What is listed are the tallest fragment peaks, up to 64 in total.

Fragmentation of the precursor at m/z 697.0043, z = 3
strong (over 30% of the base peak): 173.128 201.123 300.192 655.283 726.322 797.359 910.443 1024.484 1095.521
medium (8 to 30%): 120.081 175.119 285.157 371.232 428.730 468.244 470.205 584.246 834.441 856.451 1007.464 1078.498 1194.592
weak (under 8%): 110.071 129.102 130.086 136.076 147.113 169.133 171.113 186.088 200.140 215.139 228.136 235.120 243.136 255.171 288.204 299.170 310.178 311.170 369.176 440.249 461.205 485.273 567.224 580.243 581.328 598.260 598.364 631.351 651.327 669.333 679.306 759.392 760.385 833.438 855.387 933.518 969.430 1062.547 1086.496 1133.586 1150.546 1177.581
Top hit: FTAENHEVSAFPQDVEIR - fairly confident
PTMs: none
Calculated monoisotopic mass: 2087.9912 Da
Bonds covered: 6 of 17
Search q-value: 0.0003
Protein match: Xylulose kinase (XYLB, Q3SYZ6)
Protein positions: 392-409
Species: Bos taurus
Neutral mass: 2087.991 Da
Order not shown by the fragments: F1-A10, D14-E16
Assigned peaks: immonium H 110.071 | immonium F 120.081 | y1 175.119 | y2 288.204 | y7++ 428.730 | y5 631.351 | y6 759.392 | y7 856.451 | b10 1086.496

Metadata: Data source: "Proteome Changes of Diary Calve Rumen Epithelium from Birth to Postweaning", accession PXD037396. This one is from Bos taurus. Sample details: strain: Holstein; material: rumen epithelium. The peptides result from digestion with trypsin. Data were collected with HCD fragmentation on Q Exactive HF.